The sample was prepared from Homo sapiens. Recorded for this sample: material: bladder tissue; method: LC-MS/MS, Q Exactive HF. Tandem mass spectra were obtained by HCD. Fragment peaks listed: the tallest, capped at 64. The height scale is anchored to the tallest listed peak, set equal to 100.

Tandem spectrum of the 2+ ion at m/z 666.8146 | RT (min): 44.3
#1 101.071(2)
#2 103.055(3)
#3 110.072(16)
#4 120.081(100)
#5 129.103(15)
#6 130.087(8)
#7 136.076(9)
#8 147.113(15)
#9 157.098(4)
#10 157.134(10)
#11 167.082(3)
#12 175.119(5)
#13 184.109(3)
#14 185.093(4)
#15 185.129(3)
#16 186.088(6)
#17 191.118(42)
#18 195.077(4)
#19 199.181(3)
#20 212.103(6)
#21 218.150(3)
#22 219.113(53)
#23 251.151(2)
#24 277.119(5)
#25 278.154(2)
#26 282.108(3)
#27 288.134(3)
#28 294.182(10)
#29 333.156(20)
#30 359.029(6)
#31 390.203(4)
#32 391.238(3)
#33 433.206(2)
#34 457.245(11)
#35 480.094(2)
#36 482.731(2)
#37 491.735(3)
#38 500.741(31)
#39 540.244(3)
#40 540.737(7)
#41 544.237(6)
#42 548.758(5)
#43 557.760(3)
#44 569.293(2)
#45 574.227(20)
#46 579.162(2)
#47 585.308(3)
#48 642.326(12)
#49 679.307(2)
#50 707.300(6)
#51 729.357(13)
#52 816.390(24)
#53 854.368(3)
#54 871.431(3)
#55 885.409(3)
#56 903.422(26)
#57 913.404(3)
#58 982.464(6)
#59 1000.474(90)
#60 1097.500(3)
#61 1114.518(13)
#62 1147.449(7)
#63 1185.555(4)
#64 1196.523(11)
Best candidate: FANPSSSGQYFK
Est. probability: 99%
Modifications: none
Molecular formula: C61H85N15O19
Share of listed intensity explained: 78%
Bond coverage: 11 of 11
Protein: Serine/threonine-protein phosphatase 4 regulatory subunit 1 (PPP4R1, Q8TF05)
Taxon: Homo sapiens
Neutral mass: 1331.615 Da
Residues the ladder does not order: none
Labelled peaks: {"y1": 147.113, "y2": 294.182, "y3": 457.245, "y4": 585.308, "y5": 642.326, "y6": 729.357, "y7": 816.390, "y8": 903.422, "y9": 1000.474, "y9²⁺": 500.741, "y10": 1114.518, "y10²⁺": 557.760, "y11": 1185.555, "b2": 219.113, "b3": 333.156, "y1-H2O": 129.103, "y1-NH3": 130.087, "y8-H2O": 885.409, "y9-H2O": 982.464, "y9-H2O²⁺": 491.735, "y10-NH3": 1097.500, "y10-H2O²⁺": 548.758, "a2": 191.118, "internal-PS-CO": 157.098, "internal-PS-H2O": 167.082, "internal-NP-CO": 184.109, "internal-PS": 185.093, "internal-AN": 186.088, "internal-NP": 212.103, "internal-PSSSGQ": 544.237, "imm. Q": 101.071, "imm. F": 120.081, "imm. Y": 136.076}